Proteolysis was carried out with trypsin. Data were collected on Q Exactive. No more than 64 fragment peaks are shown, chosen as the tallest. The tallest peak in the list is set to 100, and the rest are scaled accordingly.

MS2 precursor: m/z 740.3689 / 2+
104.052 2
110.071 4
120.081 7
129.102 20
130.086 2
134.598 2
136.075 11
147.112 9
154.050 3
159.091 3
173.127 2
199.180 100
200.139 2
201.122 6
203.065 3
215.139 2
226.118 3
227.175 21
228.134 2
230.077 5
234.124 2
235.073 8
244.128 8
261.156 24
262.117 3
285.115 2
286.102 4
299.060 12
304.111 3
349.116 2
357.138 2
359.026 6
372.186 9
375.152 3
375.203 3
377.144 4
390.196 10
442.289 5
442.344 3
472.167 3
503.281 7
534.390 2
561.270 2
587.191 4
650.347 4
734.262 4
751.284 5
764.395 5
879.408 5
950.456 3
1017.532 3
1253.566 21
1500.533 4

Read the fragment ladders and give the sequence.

With m/z 740.3689 and charge 2+, the precursor has a neutral mass of 1478.723 Da.

For the y series, read from the C-terminus and start from water plus a proton (19.018):
y1 147.112: +128.094 = K
y2 261.156: +114.044 = N
y3 390.196: +129.040 = E
y4 503.281: +113.085 = L/I
y5 650.347: +147.066 = F
y6 764.395: +114.048 = N
y7 879.408: +115.013 = D
y8 950.456: +71.048 = A
y? 1253.566: +303.110 = an unread stretch
Taking the last y ion from MH+ leaves 226.16 = maybe L/I + L/I

What the steps support is {226.16}{303.110}ADNFLENK; they leave the rest open. I and L are not distinguished.

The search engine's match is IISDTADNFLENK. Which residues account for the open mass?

226.16 = II (calculated 226.168)
303.110 = SDT (calculated 303.107)
The whole peptide comes to 1478.725 Da, against 1478.723 measured.

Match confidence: confident
Annotated peaks:
- 120.081: Imm-F
- 129.102: y1-H2O
- 130.086: y1-NH3
- 147.112: y1
- 173.127: internal IS-CO
- 199.180: a2
- 201.122: internal IS
- 203.065: internal SD
- 227.175: b2
- 230.077: internal DN
- 234.124: internal NF-CO
- 244.128: y2-NH3
- 261.156: y2
- 262.117: internal NF
- 286.102: internal SDT-H2O
- 304.111: internal SDT
- 372.186: y3-H2O
- 375.152: internal SDTA
- 375.203: internal NFL
- 377.144: internal DNF
- 390.196: y3
- 503.281: y4
- 650.347: y5
- 764.395: y6
- 879.408: y7
- 950.456: y8
- 1253.566: y11